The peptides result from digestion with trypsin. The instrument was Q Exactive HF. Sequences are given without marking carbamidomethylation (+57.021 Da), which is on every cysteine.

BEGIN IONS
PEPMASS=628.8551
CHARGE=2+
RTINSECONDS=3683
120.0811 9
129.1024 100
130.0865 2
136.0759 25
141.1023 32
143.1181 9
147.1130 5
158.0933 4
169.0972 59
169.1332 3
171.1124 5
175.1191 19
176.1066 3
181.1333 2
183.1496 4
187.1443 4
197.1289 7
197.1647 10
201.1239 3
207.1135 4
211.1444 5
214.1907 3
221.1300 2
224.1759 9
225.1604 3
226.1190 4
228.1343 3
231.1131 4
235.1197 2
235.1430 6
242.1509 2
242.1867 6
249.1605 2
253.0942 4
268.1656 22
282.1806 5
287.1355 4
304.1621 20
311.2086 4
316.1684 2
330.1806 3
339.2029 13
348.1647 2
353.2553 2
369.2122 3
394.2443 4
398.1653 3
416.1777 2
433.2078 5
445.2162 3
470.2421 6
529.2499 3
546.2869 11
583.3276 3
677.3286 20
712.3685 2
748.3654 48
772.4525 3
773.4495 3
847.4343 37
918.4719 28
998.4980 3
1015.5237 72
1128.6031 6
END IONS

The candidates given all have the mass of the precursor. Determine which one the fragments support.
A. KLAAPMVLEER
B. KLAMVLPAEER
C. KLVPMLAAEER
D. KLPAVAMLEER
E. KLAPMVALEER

D, that is, KLPAVAMLEER.

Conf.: 0.99
Fragment assignments: y1 +R (175.1191), y2 +E (304.1621), y3 +E (433.2078), y4 +L (546.2869), y5 +M (677.3286), y6 +A (748.3654), y7 +V (847.4343), y8 +A (918.4719), y9 +P (1015.5237), y10 +L (1128.6031), b2 +KL (242.1867), y1-NH3 (158.0933), y2-NH3 (287.1355), y3-NH3 (416.1777), y9-NH3 (998.4980), b2-H2O (224.1759), b2-NH3 (225.1604), b6-NH3++ (282.1806), a2 (214.1907), internal PA-CO (141.1023), internal AV-CO (143.1181), internal PA (169.0972), internal AV (171.1124), internal LP-CO (183.1496), internal LP (211.1444), internal AVA (242.1509), internal PAV (268.1656), internal AML (316.1684), internal PAVA (339.2029), internal PAVAM (470.2421), internal PAVAML (583.3276)